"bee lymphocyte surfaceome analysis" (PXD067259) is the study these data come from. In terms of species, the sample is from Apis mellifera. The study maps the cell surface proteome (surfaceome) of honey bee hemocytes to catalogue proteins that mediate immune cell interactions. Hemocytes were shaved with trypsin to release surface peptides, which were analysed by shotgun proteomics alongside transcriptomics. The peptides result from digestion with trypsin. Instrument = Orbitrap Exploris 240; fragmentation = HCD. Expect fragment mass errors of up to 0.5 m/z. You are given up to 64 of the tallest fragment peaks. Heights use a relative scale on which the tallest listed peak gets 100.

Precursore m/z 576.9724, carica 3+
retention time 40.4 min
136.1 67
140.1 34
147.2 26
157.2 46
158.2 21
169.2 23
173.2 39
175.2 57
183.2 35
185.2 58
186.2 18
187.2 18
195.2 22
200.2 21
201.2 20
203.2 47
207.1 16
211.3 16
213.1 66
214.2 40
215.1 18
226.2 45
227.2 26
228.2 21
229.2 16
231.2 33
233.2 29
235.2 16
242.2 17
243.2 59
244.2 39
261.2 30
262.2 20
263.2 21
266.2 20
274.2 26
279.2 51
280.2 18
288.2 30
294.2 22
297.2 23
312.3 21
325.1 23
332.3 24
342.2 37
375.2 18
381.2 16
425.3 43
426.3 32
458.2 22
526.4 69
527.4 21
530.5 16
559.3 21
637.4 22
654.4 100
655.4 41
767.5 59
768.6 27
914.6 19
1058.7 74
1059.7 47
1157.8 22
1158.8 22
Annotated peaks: 175.2 = y1 | 288.2 = y2 | 425.3 = y3 | 526.4 = y4 | 654.4 = y5 | 767.5 = y6 | 914.6 = y7 | 458.2 = y7++ | 1058.7 = y9 | 1157.8 = y10 | 231.2 = b2 | 157.2 = y1-H2O | 637.4 = y5-NH3 | 312.3 = b3-H2O | 203.2 = a2 | 213.1 = b2-H2O or y3++ | 527.4 = y4 M+1 | 655.4 = y5 M+1 | 768.6 = y6 M+1 | 1059.7 = y9 M+1
Best match: ETVNQVGSFIQTHLR
Conf.: 99%
Molecular formula: C75H121N23O24; Theoretical neutral mass: 1727.8955 Da; Precursor mass error: -0.1 ppm; Bonds covered: 10 of 14; Protein: Apolipophorins (LOC408961, A0A7M7SQ18); Observed mass: 1727.895 Da